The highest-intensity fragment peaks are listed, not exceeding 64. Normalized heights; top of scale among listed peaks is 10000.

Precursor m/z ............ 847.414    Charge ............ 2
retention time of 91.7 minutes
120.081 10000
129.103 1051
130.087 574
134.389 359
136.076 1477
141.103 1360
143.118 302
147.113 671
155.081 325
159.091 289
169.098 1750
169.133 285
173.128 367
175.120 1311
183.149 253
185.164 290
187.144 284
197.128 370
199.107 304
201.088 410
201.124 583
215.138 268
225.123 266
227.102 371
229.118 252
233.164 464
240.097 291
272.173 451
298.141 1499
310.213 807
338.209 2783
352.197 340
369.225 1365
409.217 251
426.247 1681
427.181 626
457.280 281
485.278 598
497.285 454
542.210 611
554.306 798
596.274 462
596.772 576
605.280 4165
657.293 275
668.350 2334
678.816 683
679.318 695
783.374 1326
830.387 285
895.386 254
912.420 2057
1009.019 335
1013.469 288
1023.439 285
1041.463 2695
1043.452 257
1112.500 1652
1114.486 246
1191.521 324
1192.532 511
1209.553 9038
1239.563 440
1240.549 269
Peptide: (pyro)-QLLFPAEEDNGAGPPR
Conf.: almost certain, 99%
PTMs: cyclisation to pyroglutamate on the N-terminus
Elemental formula: C75H112N20O25
Monoisotopic mass: 1692.8107 Da
Bonds covered: 14 of 15
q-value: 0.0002
Source protein: Rho guanine nucleotide exchange factor 1 (ARHGEF1, Q92888)
Measured neutral mass: 1692.813 Da
Peak labels:
- 175.120: y1
- 272.173: y2
- 369.225: y3
- 426.247: y4
- 497.285: y5
- 554.306: y6
- 668.350: y7
- 783.374: y8
- 912.420: y9
- 1041.463: y10
- 1112.500: y11
- 1209.553: y12
- 605.280: y12^2+
- 678.816: y13^2+
- 225.123: b2
- 338.209: b3
- 485.278: b4
- 352.197: y3-NH3
- 409.217: y4-NH3
- 895.386: y9-NH3
- 1192.532: y12-NH3
- 596.274: y12-H2O^2+
- 596.772: y12-NH3^2+
- 197.128: a2
- 310.213: a3
- 457.280: a4
- 141.103: int PA-CO
- 155.081: int GP
- 169.098: int PA
- 201.088: int AE
- 298.141: int PAE
- 427.181: int PAEE
- 542.210: int PAEED
- 120.081: imm(F)
- 679.318: y13^2+ 13C

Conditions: The biological source of the sample is Homo sapiens. Sample conditions: time: 7 h; method: label-free. The digest was prepared with trypsin. Precursors were fragmented using HCD.